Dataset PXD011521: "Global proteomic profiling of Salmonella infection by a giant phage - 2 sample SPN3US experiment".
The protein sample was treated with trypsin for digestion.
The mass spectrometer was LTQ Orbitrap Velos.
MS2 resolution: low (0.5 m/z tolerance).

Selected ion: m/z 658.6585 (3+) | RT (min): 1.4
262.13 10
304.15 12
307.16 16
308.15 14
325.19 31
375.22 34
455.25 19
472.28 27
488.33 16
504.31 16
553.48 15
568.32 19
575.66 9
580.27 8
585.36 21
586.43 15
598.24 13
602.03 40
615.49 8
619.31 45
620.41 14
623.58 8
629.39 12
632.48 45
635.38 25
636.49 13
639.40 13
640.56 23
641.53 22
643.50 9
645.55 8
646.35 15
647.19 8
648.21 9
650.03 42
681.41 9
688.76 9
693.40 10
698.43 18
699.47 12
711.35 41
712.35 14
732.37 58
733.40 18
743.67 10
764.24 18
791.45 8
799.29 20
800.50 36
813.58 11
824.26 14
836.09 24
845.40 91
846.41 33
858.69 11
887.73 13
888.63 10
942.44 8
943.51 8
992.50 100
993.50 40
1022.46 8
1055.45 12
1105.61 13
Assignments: {"304.15": "y2 +ER", "375.22": "y3 +A", "488.33": "y4 +I", "635.38": "y5 +F", "764.24": "y6 +E", "1022.46": "y8 +EE", "575.66": "y9^2+ +Q", "632.48": "y10^2+ +L", "688.76": "y11^2+ +I", "858.69": "y14^2+ +PLE", "598.24": "b5", "711.35": "b6 +I", "824.26": "b7 +L", "800.50": "b13^2+", "836.09": "b14^2+ +A", "623.58": "y10-18^2+", "580.27": "b5-18", "693.40": "b6-18", "791.45": "b13-18^2+", "636.49": "y5 iso1", "712.35": "b6 iso1"}
Assignment: EEPLEILQEEEFIAER (high, 99%)
Elemental formula: C87H136N20O32 | Calculated mass: 1972.9630 Da | Mass error: -4.7 ppm | Bonds covered: 10 of 15 | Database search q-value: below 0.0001 | Observed mass: 1972.954 Da | Residues whose order the peaks leave open: P3-E5, E15-R16